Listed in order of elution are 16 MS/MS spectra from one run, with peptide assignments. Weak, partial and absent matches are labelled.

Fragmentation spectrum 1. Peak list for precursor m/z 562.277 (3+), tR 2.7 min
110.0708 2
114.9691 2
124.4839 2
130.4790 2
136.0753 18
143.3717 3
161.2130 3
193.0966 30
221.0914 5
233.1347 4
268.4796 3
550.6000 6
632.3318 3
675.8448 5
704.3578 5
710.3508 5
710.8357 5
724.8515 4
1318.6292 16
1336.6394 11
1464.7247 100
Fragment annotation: none made
Putative peptide: unassigned
Observed mass: 1683.809 Da

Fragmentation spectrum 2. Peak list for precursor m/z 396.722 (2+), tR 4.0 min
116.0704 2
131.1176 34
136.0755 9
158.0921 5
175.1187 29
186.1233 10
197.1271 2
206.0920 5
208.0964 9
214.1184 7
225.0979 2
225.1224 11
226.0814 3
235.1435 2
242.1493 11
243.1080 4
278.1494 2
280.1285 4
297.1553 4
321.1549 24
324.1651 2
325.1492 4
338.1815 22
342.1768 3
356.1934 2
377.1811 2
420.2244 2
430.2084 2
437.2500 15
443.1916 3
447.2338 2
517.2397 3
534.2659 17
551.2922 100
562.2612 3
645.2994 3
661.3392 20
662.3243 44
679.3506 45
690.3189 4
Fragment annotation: none made
Putative peptide: unidentified
Observed mass: 791.429 Da

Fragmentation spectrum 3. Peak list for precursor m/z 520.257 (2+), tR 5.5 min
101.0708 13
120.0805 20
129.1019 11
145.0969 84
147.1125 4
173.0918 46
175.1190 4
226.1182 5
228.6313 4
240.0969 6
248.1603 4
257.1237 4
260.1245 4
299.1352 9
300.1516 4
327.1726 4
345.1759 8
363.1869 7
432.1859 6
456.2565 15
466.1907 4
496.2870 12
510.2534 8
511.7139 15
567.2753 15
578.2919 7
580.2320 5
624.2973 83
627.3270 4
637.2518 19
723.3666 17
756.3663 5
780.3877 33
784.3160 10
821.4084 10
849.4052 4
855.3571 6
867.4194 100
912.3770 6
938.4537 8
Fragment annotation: none made
Putative peptide: no peptide assigned
Observed mass: 1038.499 Da

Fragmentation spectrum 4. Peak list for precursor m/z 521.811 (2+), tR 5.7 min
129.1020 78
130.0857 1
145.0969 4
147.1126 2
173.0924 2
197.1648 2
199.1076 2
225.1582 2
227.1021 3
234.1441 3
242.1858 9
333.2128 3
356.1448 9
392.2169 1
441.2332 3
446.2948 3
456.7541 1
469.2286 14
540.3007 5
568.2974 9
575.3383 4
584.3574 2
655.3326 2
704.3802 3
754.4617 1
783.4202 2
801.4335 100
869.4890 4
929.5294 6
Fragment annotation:
  147.11 y1 +K
  234.14 y2 +S
  333.21 y3 +V
  446.29 y4 +L
  575.34 y5 +E
  704.38 y6 +E
  801.43 y7 +P
  929.53 y8 +K
  242.19 b2 +LK
  129.10 y1-H2O
  130.09 y1-NH3
  783.42 y7-H2O
  392.22 y7-H2O²⁺
  456.75 y8-NH3²⁺
  225.16 b2-NH3
  199.11 int. PE-CO
  227.10 int. PE
  356.14 int. PEE
  469.23 int. PEEL
  568.30 int. PEELV
  655.33 int. PEELVS
Putative peptide: LKPEELVSK
Estimated confidence: firm, 99%
PTMs: none | Calculated monoisotopic mass: 1041.6070 Da | Observed mass: 1041.607 Da

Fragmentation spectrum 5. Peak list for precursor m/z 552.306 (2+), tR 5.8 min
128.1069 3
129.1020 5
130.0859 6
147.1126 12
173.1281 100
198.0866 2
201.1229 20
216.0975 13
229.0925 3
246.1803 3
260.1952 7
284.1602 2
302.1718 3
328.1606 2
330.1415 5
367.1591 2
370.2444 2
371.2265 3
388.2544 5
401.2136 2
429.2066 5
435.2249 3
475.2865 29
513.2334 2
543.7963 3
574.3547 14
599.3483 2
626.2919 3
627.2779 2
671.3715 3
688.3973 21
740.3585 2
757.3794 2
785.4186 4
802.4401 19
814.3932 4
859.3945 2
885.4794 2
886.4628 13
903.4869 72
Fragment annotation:
  147.11 y1 +K
  260.20 y2 +I
  388.25 y3 +Q
  475.29 y4 +S
  574.35 y5 +V
  688.40 y6 +N
  802.44 y7 +N
  903.49 y8 +T
  201.12 b2 +SI
  302.17 b3 +T
  129.10 y1-H2O
  130.09 y1-NH3
  370.24 y3-H2O
  371.23 y3-NH3
  671.37 y6-NH3
  785.42 y7-NH3
  885.48 y8-H2O
  886.46 y8-NH3
  284.16 b3-H2O
  513.23 b5-NH3
  173.13 a2
  543.80 precursor-NH3²⁺
  198.09 int. TN-H2O
  216.10 int. TN
  229.09 int. NN
  328.16 int. NNV
  330.14 int. TNN
  429.21 int. TNNV
Putative peptide: SITNNVSQIK
Estimated confidence: firm, 99%
PTMs: none | Calculated monoisotopic mass: 1102.5982 Da | Observed mass: 1102.597 Da

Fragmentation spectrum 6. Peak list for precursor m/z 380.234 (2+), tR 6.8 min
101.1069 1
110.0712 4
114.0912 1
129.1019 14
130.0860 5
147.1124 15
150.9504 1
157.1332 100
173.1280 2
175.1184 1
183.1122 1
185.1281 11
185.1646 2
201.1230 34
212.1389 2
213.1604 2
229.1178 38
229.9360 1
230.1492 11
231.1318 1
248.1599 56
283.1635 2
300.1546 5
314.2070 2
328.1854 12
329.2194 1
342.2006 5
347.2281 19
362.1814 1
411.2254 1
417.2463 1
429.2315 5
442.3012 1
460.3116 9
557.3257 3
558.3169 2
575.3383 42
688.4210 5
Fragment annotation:
  147.11 y1 +K
  248.16 y2 +T
  347.23 y3 +V
  460.31 y4 +L
  575.34 y5 +D
  688.42 y6 +I
  185.13 b2 +AI
  300.15 b3 +D
  129.10 y1-H2O
  130.09 y1-NH3
  230.15 y2-H2O
  231.13 y2-NH3
  329.22 y3-H2O
  442.30 y4-H2O
  557.33 y5-H2O
  558.32 y5-NH3
  157.13 a2
  173.13 int. VT-CO
  183.11 int. VT-H2O
  185.16 int. LV-CO
  201.12 int. VT
  213.16 int. LV
  229.12 int. ID
  314.21 int. LVT
  328.19 int. DLV
  342.20 int. IDL
  429.23 int. DLVT
  101.11 immonium K
Putative peptide: AIDLVTK
Estimated confidence: good, 95%
PTMs: none | Calculated monoisotopic mass: 758.4538 Da | Observed mass: 758.453 Da

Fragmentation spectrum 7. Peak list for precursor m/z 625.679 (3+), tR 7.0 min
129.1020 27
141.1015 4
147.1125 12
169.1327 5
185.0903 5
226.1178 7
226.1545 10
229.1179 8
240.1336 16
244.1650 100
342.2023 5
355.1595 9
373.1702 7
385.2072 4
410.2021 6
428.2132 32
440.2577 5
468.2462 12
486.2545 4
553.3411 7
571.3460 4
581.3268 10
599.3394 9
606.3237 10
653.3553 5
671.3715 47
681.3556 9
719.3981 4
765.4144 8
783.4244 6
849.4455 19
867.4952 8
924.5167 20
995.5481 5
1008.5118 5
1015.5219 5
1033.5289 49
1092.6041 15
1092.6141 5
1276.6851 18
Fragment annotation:
  147.11 y1 +K
  244.17 y2 +P
  671.37 y6
  867.50 y8 +PV
  924.52 y9 +G
  995.55 y10 +A
  1092.60 y11 +P
  1276.69 y13 +PS
  373.17 b3 +EKD
  486.25 b4 +L
  599.34 b5 +L
  783.42 b7 +PS
  129.10 y1-H2O
  226.15 y2-H2O
  653.36 y6-H2O
  240.13 b2-H2O
  355.16 b3-H2O
  468.25 b4-H2O
  581.33 b5-H2O
  765.41 b7-H2O
  571.35 a5
  185.09 int. PS
  226.12 int. PAG
  229.12 int. DL
  342.20 int. DLL
  410.20 int. PSPAG
  428.21 int. PSKD
Putative peptide: EKDLLPSPAGPVPSKDPK
Estimated confidence: firm, 99%
PTMs: none | Calculated monoisotopic mass: 1874.0149 Da | Observed mass: 1874.015 Da

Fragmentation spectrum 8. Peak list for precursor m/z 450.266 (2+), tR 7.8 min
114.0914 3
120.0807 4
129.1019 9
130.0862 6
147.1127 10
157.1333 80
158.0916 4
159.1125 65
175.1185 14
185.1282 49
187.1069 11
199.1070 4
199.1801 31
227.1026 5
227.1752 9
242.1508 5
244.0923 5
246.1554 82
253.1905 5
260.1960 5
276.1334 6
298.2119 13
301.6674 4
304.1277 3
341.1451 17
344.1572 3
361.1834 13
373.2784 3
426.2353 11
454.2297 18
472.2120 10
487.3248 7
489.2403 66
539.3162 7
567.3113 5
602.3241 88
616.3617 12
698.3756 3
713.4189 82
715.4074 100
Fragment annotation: none made
Putative peptide: unidentified
Observed mass: 898.517 Da

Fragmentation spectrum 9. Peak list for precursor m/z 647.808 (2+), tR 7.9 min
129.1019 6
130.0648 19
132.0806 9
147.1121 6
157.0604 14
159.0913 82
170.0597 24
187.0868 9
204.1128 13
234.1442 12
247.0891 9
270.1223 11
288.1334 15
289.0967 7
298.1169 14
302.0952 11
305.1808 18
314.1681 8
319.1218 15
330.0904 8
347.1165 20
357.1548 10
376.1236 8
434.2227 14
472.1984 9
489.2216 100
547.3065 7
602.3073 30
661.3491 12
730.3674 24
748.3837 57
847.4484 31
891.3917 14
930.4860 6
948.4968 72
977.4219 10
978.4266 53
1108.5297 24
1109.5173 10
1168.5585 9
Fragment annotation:
  147.11 y1 +K
  234.14 y2 +S
  305.18 y3 +A
  434.22 y4 +E
  547.31 y5 +L
  661.35 y6 +N
  748.38 y7 +S
  847.45 y8 +V
  948.50 y9 +T
  1108.53 y10 +C[Carbamidomethyl]
  347.12 b2 +WC[Carbamidomethyl]
  129.10 y1-H2O
  730.37 y7-H2O
  930.49 y9-H2O
  319.12 a2
  314.17 int. LEA
  159.09 immonium W
Putative peptide: WC[Carbamidomethyl]TVSNLEASK
Estimated confidence: firm, 99%
PTMs: carbamidomethylation on C2 | Calculated monoisotopic mass: 1293.6023 Da | Observed mass: 1293.601 Da

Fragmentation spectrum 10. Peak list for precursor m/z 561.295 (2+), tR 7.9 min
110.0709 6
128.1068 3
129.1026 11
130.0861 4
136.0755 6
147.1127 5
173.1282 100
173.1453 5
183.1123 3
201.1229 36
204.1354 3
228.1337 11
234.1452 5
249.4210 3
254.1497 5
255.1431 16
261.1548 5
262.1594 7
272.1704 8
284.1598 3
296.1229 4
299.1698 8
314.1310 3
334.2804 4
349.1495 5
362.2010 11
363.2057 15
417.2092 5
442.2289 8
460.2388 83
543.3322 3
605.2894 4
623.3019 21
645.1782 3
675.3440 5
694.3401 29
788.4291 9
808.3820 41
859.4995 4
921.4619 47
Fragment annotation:
  147.11 y1 +K
  460.24 y4 +PSE
  623.30 y5 +Y
  694.34 y6 +A
  808.38 y7 +N
  921.46 y8 +L
  201.12 b2 +SI
  129.10 y1-H2O
  130.09 y1-NH3
  442.23 y4-H2O
  605.29 y5-H2O
  183.11 b2-H2O
  173.13 a2
  228.13 int. LN
  299.17 int. LNA
  349.15 int. NAY
  136.08 immonium Y
Putative peptide: SILNAYPSEK
Estimated confidence: firm, 98%
PTMs: none | Calculated monoisotopic mass: 1120.5764 Da | Observed mass: 1120.575 Da

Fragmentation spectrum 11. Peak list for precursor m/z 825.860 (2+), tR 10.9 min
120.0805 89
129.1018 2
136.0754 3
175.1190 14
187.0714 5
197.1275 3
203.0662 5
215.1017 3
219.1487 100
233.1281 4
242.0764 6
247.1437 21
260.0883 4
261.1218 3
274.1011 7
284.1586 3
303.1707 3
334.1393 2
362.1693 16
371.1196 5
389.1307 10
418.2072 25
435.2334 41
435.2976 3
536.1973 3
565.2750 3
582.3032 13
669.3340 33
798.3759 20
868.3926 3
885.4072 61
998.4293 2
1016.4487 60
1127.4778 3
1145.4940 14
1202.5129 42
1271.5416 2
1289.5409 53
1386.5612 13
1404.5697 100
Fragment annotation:
  175.12 y1 +R
  435.23 y3 +PY
  582.30 y4 +F
  669.33 y5 +S
  798.38 y6 +E
  885.41 y7 +S
  1016.45 y8 +M
  1145.49 y9 +E
  1202.51 y10 +G
  1289.54 y11 +S
  1404.57 y12 +D
  247.14 b2 +FV
  362.17 b3 +D
  418.21 y3-NH3
  565.28 y4-NH3
  998.43 y8-H2O
  1127.48 y9-H2O
  1271.54 y11-H2O
  1386.56 y12-H2O
  219.15 a2
  187.07 int. GE
  203.07 int. DS
  215.10 int. VD
  233.13 int. PY-CO
  242.08 int. DSG-H2O
  260.09 int. DSG
  261.12 int. PY
  274.10 int. SGE
  389.13 int. DSGE
  120.08 immonium F
  136.08 immonium Y
Putative peptide: FVDSGEMSESFPYR
Estimated confidence: firm, 99%
PTMs: none | Calculated monoisotopic mass: 1649.7032 Da | Observed mass: 1649.705 Da

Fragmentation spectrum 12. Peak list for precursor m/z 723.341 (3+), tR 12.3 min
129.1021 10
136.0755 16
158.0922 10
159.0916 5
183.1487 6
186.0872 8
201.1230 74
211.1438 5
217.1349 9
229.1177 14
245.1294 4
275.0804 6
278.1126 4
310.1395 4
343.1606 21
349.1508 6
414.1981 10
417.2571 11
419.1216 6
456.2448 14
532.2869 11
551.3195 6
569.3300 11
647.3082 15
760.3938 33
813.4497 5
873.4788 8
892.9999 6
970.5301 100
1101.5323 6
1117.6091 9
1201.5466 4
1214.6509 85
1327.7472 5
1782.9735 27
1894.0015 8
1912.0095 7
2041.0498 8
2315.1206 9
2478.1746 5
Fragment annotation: none made
Putative peptide: no reliable match
Observed mass: 2167.001 Da

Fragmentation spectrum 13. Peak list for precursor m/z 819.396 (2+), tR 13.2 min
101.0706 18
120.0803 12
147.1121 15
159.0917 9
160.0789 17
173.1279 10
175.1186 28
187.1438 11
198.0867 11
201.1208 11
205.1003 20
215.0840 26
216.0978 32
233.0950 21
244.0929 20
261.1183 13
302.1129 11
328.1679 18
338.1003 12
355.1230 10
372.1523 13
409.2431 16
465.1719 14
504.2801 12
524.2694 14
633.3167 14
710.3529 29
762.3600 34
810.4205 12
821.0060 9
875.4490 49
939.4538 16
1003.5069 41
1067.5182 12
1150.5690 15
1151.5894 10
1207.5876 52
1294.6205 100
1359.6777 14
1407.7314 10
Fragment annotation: none made
Putative peptide: no reliable match
Observed mass: 1636.777 Da

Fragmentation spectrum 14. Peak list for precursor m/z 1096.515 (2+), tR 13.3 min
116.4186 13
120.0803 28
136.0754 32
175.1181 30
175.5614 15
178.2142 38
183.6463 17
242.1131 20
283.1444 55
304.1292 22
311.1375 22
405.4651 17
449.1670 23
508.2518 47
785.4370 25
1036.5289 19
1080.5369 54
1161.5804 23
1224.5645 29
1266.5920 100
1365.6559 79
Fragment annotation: none made
Putative peptide: no reliable match
Observed mass: 2191.015 Da

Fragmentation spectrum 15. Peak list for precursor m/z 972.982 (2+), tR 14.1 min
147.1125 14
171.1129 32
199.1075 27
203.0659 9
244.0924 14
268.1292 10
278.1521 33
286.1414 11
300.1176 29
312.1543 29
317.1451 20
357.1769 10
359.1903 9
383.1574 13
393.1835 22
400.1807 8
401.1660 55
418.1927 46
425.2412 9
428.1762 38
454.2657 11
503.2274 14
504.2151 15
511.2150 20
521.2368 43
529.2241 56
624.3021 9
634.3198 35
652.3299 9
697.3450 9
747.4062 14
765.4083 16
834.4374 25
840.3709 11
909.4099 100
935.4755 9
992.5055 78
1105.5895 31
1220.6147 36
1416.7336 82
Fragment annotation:
  147.11 y1 +K
  278.15 y2 +M
  393.18 y3 +D
  521.24 y4 +Q
  634.32 y5 +I
  747.41 y6 +L
  834.44 y7 +S
  935.48 y8 +T
  992.51 y9 +G
  1105.59 y10 +I
  1220.61 y11 +D
  1416.73 y13 +PV
  199.11 b2 +TP
  286.14 b3 +S
  401.17 b4 +D
  529.22 b5 +Q
  840.37 b8 +PVD
  503.23 y4-H2O
  504.22 y4-NH3
  268.13 b3-H2O
  383.16 b4-H2O
  511.22 b5-H2O
  171.11 a2
  203.07 int. SD
  244.09 int. DQ
  300.12 int. PSD
  312.15 int. PVD
  357.18 int. IQD
  359.19 int. IGTS
  425.24 int. PVDI
  428.18 int. PSDQ
Putative peptide: TPSDQPVDIGTSLIQDMK
Estimated confidence: firm, 99%
PTMs: none | Calculated monoisotopic mass: 1943.9510 Da | Observed mass: 1943.949 Da

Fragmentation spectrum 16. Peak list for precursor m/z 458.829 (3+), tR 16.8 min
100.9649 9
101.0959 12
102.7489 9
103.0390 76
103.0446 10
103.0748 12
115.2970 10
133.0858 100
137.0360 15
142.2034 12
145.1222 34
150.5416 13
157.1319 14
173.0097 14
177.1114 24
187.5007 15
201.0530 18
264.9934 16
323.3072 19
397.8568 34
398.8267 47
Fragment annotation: none made
Putative peptide: no peptide assigned
Observed mass: 1373.465 Da

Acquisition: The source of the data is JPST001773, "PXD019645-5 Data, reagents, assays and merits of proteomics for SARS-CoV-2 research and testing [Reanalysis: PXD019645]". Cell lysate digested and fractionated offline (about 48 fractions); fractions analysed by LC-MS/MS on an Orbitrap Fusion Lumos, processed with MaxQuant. Protein cleavage by trypsin. Analysis was carried out on Orbitrap Fusion Lumos.